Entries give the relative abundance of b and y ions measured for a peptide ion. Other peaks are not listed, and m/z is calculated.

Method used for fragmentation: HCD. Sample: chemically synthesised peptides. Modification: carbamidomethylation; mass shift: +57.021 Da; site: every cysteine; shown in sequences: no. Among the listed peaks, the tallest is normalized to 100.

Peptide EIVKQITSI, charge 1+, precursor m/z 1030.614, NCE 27
711.440(100.0) = b6
598.356(56.0) = b5
689.419(47.0) = y6
812.488(32.0) = b7
899.520(27.0) = b8
243.134(24.0) = b2
470.297(22.0) = b4
342.202(16.0) = b3
788.488(13.0) = y7
561.324(11.0) = y5

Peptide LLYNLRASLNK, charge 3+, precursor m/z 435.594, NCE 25
539.804(100.0) = y9++
596.346(35.0) = y10++
227.175(9.0) = b2
458.272(6.0) = y8++
147.113(3.0) = y1
261.156(3.0) = y2

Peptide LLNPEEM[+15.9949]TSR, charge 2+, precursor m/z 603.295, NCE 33
865.372(100.0) = y7
433.190(76.0) = y7++
227.175(61.0) = b2
979.415(41.0) = y8
639.277(20.0) = y5
341.218(17.0) = b3
490.211(14.0) = y8++
768.319(12.0) = y6
363.199(8.0) = y3
510.234(7.0) = y4
175.119(4.0) = y1
262.151(4.0) = y2
1092.499(4.0) = y9

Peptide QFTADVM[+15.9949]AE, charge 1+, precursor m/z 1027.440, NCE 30
366.133(100.0) = y3
276.134(67.6) = b2
563.246(58.1) = b5
377.182(48.7) = b3
662.314(33.8) = b6

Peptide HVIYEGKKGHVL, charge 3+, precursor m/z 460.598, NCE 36
237.135(100.0) = b2
350.219(33.0) = b3
553.346(16.0) = y5
132.102(15.0) = y1
231.170(14.0) = y2
513.282(14.0) = b4
575.312(14.0) = b10++
1030.568(14.0) = y9
642.325(13.0) = b5
738.462(12.0) = y7
506.782(10.0) = b9++
425.251(9.0) = y4
515.788(8.0) = y9++
867.505(8.0) = y8
368.229(6.0) = y3